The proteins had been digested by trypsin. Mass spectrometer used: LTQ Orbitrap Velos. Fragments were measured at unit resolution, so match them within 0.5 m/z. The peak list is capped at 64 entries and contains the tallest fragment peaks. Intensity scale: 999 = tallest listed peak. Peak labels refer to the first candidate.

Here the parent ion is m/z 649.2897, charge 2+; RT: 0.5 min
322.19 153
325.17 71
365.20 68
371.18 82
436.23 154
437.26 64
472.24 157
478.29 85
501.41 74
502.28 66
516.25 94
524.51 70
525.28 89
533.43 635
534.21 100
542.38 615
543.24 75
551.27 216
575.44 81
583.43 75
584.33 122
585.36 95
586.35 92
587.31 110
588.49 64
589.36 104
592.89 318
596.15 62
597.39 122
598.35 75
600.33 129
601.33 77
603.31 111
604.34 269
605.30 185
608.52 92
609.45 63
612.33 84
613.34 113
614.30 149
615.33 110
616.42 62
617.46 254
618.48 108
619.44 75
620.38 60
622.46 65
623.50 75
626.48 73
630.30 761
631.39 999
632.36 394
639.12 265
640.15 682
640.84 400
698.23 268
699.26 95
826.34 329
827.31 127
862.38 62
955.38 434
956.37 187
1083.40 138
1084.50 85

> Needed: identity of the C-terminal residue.
Arginine, symbol R.

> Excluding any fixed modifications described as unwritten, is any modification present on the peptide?
Yes, the peptide has oxidation on M6.

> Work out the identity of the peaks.
322.19 is y2, 436.23 is y3, 551.27 is y4, 698.23 is y5, 826.34 is y6, 955.38 is y7, 478.29 is y7²⁺, 1083.40 is y8, 542.38 is y8²⁺, 592.89 is y9²⁺, 472.24 is b4, 600.33 is b5, 862.38 is b7, 325.17 is b3-H2O, 640.15 is p-H2O²⁺, 699.26 is y5+i, 827.31 is y6+i, 956.37 is y7+i, 1084.50 is y8+i

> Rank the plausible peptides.
LTQEQM(ox)DNFR
Confidence: 99%

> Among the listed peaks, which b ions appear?
b4, b5 and b7.

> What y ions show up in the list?
y2, y3, y4, y5, y6, y7, y8 and y9.

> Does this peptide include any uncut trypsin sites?
It has none.